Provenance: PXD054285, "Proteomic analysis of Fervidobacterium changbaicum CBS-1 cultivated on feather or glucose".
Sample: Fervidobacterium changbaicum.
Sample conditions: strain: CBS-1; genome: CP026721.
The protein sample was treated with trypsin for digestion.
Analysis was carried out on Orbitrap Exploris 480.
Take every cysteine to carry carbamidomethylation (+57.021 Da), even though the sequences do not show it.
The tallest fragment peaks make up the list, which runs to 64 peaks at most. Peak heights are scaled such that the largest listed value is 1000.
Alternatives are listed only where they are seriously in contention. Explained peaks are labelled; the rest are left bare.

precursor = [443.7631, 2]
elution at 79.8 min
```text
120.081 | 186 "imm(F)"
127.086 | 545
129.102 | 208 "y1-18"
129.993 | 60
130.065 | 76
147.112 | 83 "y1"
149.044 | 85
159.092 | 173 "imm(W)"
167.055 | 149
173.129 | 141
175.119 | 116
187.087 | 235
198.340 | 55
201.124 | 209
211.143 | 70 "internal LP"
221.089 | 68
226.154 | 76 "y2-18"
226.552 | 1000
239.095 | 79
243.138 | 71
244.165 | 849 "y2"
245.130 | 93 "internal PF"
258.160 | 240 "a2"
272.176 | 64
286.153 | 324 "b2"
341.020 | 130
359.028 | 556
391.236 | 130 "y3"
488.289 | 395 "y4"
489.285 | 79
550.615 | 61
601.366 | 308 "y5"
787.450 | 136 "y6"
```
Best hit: VWLPFPK [secure]
Formula: C47H67N9O8
Monoisotopic mass: 885.5113 Da
Mass error: +0.4 ppm
Matched intensity: 46%
Backbone bonds with an ion: 6 of 6
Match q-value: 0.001
Species: Fervidobacterium changbaicum
Order not fixed by the main ion series: none